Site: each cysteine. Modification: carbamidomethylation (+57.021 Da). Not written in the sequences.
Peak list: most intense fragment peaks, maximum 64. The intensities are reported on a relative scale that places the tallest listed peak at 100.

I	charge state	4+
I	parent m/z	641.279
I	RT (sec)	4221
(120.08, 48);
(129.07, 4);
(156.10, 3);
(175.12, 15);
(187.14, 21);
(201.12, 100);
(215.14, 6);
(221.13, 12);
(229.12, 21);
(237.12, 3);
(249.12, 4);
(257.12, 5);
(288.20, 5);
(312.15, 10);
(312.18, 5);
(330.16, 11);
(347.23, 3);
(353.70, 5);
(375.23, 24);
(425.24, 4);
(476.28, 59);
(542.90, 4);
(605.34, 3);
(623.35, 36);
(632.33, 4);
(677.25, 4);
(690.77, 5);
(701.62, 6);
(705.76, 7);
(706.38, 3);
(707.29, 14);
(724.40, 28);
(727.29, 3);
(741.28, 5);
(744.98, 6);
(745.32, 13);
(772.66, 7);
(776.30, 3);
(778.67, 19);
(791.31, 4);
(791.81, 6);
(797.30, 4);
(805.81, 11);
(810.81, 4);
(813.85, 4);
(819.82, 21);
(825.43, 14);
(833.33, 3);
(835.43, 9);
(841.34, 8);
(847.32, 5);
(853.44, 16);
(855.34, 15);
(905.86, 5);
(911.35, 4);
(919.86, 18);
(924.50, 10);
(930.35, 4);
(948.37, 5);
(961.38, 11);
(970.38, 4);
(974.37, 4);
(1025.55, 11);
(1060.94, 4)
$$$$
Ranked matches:
1. DITITYNDPHGDSNGAETFTSIR and a calcium ion in place of two protons (+37.947 Da), position not fixed by the fragments, 90%
Measured neutral mass: 2561.087 Da
Interpreted peaks: 120.08 is immonium F | 129.07 is int. GA | 175.12 is y1 | 187.14 is int. IT-CO | 201.12 is a2 | 215.14 is int. IT | 221.13 is int. TF-CO | 229.12 is b2 | 249.12 is int. TF | 288.20 is y2 | 312.15 is b3-H2O | 312.18 is y5²⁺ | 330.16 is b3 | 353.70 is y6-H2O²⁺ | 375.23 is y3 | 425.24 is b4-H2O | 476.28 is y4 | 542.90 is y15³⁺ | 605.34 is y5-H2O | 623.35 is y5 | 690.77 is b12²⁺ | 706.38 is y6-H2O | 707.29 is y19³⁺ | 724.40 is y6 | 744.98 is y20³⁺ | 745.32 is y20³⁺ isotope | 778.67 is y21³⁺ | 791.31 is b14²⁺ | 791.81 is b14²⁺ isotope | 810.81 is b15-H2O²⁺ | 813.85 is y15²⁺ | 819.82 is b15²⁺ | 835.43 is y7-H2O | 853.44 is y7 | 855.34 is b16²⁺ | 911.35 is b17-NH3²⁺ | 919.86 is b17²⁺ | 961.38 is b18-H2O²⁺ | 970.38 is b18²⁺

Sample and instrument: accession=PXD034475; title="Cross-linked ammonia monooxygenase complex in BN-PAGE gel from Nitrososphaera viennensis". Source organism: Nitrososphaera viennensis EN76. The sample: strain: EN76; material: membrane protein complex (ammonia monooxygenase band); treatment: DSSO cross-linking; medium: freshwater medium with ammonium chloride and pyruvate, continuous culture; extract: DDM membrane extract, BN-PAGE band 7. Enzymatic digestion was performed using trypsin. How were the spectra acquired? On Q Exactive HF, using HCD.